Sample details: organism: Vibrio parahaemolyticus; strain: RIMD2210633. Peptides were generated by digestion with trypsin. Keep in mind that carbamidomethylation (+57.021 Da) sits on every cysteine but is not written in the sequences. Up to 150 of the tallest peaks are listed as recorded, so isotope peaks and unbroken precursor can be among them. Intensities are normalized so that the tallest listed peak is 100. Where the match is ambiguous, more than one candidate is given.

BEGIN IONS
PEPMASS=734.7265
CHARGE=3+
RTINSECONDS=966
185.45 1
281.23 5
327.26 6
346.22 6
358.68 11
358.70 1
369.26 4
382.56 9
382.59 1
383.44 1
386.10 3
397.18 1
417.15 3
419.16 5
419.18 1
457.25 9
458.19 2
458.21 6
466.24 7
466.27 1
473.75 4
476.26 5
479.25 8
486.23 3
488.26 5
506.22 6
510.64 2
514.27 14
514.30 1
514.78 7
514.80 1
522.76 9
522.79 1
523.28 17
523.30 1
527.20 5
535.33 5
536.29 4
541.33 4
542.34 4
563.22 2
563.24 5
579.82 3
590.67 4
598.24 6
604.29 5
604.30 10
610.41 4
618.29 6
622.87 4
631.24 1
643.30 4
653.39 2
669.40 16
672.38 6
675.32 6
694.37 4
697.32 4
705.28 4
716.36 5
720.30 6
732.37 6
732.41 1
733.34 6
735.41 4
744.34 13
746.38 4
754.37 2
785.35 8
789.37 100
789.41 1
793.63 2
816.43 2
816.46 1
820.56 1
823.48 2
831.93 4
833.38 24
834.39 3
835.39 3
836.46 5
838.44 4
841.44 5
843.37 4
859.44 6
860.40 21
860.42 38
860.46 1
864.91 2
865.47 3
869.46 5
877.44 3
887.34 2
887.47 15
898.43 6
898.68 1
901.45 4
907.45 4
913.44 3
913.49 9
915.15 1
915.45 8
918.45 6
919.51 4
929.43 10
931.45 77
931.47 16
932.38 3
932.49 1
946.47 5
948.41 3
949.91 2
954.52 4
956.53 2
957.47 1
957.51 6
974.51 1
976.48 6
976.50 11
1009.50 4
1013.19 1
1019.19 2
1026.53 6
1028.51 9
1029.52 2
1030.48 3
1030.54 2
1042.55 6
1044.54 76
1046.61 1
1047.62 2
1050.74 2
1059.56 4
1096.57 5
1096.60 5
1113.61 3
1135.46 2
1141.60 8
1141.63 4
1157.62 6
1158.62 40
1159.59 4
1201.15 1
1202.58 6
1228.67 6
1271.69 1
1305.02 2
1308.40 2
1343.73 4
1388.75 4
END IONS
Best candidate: VILSQQM[+15.9949]ASAIIAAGQEEAQK
Match confidence: very strong
Other candidates: none
PTMs: oxidation on M7 | Formula: C93H160N26O33S | Calculated mass: 2201.1362 Da | Precursor error: +9.7 ppm | Cleavages seen: 11 of 20 | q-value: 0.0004 | Residues the ladder does not order: V1-Q5, G15-Q16, E17-K21
Assigned peaks: y4-H2O (457.25), y10++ (522.76), b5 (541.33), y5 (604.29), b6 (669.40), y7 (789.37), b7 (816.43), y8-NH3 (843.37), y8 (860.40), b8-H2O (869.46), b8 (887.47), y9-H2O (913.44), y9 (931.45), b9-NH3 (957.47), b9 (974.51), y10-H2O (1026.53), b10-NH3 (1028.51), b10-NH3 M+1 (1029.52), y10 (1044.54), b11-NH3 (1141.60), y11 (1157.62), b11 (1158.62), y12 (1228.67), b12 (1271.69)